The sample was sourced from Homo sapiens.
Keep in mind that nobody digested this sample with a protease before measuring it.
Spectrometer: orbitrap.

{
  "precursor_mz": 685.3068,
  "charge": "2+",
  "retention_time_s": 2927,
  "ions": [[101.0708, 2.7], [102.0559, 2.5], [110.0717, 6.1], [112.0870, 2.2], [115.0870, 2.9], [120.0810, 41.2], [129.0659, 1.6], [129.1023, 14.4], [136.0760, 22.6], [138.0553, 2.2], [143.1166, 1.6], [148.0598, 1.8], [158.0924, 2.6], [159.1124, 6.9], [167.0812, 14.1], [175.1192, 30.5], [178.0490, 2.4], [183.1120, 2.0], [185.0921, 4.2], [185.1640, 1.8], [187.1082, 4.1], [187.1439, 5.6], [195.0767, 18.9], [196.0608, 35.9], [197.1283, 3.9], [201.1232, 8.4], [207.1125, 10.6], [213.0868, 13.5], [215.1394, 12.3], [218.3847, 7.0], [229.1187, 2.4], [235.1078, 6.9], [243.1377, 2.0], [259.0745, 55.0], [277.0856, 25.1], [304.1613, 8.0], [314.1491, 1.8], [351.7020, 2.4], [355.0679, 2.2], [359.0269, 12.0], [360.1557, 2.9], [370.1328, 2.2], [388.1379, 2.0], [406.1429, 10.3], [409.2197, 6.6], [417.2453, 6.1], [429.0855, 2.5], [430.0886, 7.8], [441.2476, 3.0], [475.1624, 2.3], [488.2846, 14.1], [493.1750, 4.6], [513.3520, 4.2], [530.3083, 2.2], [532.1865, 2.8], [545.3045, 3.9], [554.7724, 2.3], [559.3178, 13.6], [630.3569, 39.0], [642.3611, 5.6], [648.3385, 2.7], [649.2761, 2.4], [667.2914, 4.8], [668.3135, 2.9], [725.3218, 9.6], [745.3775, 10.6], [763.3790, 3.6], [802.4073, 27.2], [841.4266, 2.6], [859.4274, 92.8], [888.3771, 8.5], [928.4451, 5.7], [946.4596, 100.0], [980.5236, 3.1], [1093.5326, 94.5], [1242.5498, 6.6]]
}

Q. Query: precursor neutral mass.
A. 1368.599 Da, i.e. (m/z − 1.00728) × 2.

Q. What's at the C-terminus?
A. Arginine, symbol R.

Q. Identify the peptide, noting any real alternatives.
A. EM[Oxidation]FSGGDAAALER
Estimated probability: 99%

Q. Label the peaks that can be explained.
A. 102.0559 is a1 | 112.0870 is Imm-R-NH3 | 120.0810 is Imm-F | 158.0924 is y1-NH3 | 175.1192 is y1 | 207.1125 is FS-CO internal | 213.0868 is b2-CH4SO | 235.1078 is FS internal | 259.0745 is b2-H2O | 277.0856 is b2 | 304.1613 is y2 | 360.1557 is b3-CH4SO | 406.1429 is b3-H2O | 417.2453 is y3 | 488.2846 is y4 | 493.1750 is b4-H2O | 559.3178 is y5 | 630.3569 is y6 | 745.3775 is y7 | 802.4073 is y8 | 859.4274 is y9 | 928.4451 is y10-H2O | 946.4596 is y10 | 1093.5326 is y11

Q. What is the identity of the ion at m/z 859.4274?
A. At m/z 859.4274 the ion is y9, which denotes the last 9 residues (GGDAAALER), charge 1+.

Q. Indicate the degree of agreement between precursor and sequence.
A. The mass error is +0.8 ppm, as the calculated m/z is 685.3063.

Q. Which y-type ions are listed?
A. y1, y2, y3, y4, y5, y6, y7, y8, y9, y10 and y11.

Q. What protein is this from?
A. Laminin subunit beta-2 (LAMB2, P55268), residues 728 to 740.